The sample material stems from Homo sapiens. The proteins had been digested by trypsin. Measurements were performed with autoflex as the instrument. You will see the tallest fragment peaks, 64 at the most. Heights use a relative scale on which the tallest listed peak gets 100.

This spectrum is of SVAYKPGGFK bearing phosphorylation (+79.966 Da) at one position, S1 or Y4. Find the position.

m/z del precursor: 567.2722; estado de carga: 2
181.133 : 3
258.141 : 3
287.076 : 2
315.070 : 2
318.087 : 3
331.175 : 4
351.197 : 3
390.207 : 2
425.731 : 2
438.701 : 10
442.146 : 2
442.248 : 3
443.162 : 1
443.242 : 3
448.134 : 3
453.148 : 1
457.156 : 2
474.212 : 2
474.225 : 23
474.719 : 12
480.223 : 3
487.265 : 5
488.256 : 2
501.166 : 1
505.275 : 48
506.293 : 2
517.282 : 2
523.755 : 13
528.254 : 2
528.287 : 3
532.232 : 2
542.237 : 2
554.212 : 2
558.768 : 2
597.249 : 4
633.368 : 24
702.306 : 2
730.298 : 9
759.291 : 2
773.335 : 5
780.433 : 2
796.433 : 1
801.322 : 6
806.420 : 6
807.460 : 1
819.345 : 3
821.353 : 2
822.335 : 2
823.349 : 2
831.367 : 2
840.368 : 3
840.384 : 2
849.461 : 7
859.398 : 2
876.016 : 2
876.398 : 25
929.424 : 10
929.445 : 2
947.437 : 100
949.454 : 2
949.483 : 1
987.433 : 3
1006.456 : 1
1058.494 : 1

y8²⁺ at 474.225, y7 at 876.398 and y8 at 947.437: consistent with Y4, not with S1. The modification resides on Y4; written in full, SVAY(ph)KPGGFK.

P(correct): 99%
Peak annotations: b3 258.141; y3 351.197; y7²⁺ 438.701; y8²⁺ 474.225; y5-NH3 488.256; b4 501.166; y5 505.275; y9²⁺ 523.755; internal-VAY(ph)K 542.237; precursor-NH3²⁺ 558.768; y6 633.368; b8-NH3 823.349; b8 840.368; y7 876.398; y8 947.437; b9 987.433